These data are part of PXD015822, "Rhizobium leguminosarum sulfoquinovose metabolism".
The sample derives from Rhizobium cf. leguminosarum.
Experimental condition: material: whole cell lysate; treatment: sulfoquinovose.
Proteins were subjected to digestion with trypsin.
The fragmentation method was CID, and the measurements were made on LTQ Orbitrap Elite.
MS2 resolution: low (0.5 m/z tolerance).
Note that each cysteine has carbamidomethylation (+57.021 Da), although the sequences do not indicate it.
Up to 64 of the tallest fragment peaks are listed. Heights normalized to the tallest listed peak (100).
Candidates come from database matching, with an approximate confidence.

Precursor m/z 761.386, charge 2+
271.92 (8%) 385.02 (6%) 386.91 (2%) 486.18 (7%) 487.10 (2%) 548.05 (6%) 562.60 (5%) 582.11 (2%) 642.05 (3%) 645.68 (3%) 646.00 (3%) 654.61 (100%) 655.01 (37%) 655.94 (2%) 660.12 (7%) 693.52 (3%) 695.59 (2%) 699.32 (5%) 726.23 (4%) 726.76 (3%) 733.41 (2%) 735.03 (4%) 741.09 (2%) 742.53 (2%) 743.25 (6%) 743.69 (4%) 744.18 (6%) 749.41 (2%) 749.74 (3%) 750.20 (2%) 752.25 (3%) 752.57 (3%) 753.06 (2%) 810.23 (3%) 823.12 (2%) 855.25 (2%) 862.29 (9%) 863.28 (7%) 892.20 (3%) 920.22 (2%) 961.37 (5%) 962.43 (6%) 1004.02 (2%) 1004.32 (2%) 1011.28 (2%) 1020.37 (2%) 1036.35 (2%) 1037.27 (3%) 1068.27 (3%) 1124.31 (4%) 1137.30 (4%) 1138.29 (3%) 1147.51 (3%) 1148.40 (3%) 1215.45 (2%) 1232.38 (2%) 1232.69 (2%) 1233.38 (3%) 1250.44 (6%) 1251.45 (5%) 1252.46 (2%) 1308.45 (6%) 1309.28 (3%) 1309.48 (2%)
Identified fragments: 271.92 [y2 +PR]; 385.02 [y3 +L]; 486.18 [y4 +T]; 699.32 [y6 +NV]; 862.29 [y7 +Y]; 961.37 [y8 +V]; 1147.51 [y9 +W]; 660.12 [b6]; 823.12 [b7 +Y]; 1036.35 [b9 +NV]; 1137.30 [b10 +T]; 1250.44 [b11 +L]; 642.05 [b6-H2O]; 920.22 [b8-NH3]; 1232.38 [b11-H2O]; 1233.38 [b11-NH3]; 752.25 [precursor-H2O^2+]; 487.10 [y4 isotope]; 1138.29 [b10 isotope]; 1251.45 [b11 isotope]
Call: TSGEWVYNVTLPR - 99%
Modified residues: none
Theoretical neutral mass: 1520.7623 Da
Matched intensity: 24%